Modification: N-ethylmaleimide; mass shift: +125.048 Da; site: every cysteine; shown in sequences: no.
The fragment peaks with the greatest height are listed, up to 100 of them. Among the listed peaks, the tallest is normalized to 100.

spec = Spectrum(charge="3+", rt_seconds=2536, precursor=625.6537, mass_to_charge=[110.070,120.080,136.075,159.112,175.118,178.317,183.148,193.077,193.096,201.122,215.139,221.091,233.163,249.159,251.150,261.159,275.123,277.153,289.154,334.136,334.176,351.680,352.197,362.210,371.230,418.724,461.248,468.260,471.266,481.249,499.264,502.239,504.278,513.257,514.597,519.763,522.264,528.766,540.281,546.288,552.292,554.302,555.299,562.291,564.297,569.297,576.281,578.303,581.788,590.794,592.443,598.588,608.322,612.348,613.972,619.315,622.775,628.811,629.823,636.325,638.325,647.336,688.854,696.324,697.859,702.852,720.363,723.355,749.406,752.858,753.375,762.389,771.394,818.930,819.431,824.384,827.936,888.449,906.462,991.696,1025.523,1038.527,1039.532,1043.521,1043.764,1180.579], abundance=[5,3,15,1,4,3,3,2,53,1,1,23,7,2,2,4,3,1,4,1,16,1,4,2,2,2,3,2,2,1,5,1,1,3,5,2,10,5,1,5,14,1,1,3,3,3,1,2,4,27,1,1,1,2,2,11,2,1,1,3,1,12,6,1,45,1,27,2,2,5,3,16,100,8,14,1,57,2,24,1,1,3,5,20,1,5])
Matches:
* GYLFTIHHSVTGTNTAR (99%)
Chemical formula: C83H127N25O25
Theoretical neutral mass: 1873.9435 Da
Precursor error: -2.3 ppm
Matched intensity: 88%
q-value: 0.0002
Species: Rhodotorula toruloides
Observed mass: 1873.939 Da
Stretches of unproven order: G1-Y2, N14-A16
Fragment annotation: 110.070 [imm. H], 120.080 [imm. F], 136.075 [imm. Y], 175.118 [y1], 193.096 [a2], 201.122 [internal-VT], 215.139 [internal-TI], 221.091 [b2], 233.163 [internal-LF-CO], 249.159 [internal-YL-CO], 251.150 [internal-IH], 261.159 [internal-LF], 275.123 [internal-HH], 277.153 [internal-YL], 334.176 [b3], 351.680 [y7-H2O²⁺], 352.197 [internal-TIH], 362.210 [internal-LFT], 461.248 [y4], 481.249 [b4], 499.264 [internal-FTIH], 513.257 [y10-H2O²⁺], 514.597 [y14³⁺], 519.763 [b9-H2O²⁺], 522.264 [y10²⁺], 528.766 [b9²⁺], 552.292 [y15³⁺], 562.291 [y5], 569.297 [b10-H2O²⁺], 578.303 [b10²⁺], 581.788 [y11-H2O²⁺], 590.794 [y11²⁺], 619.315 [y6], 638.325 [y12-H2O²⁺], 647.336 [y12²⁺], 688.854 [y13-H2O²⁺], 697.859 [y13²⁺], 720.363 [y7], 762.389 [y14-H2O²⁺], 771.394 [y14²⁺], 818.930 [y15-H2O²⁺], 819.431 [y8], 827.936 [y15²⁺], 888.449 [y9-H2O], 906.462 [y9], 1043.521 [y10], 1180.579 [y11]

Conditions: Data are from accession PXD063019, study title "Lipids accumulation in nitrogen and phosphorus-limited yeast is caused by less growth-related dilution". Species listed for the study: Yarrowia lipolytica and Rhodotorula toruloides. Sample conditions: strain: IFO0880; material: cells; method: label-free data-dependent acquisition, Orbitrap Fusion Lumos. Protease: trypsin. Fragmentation | HCD.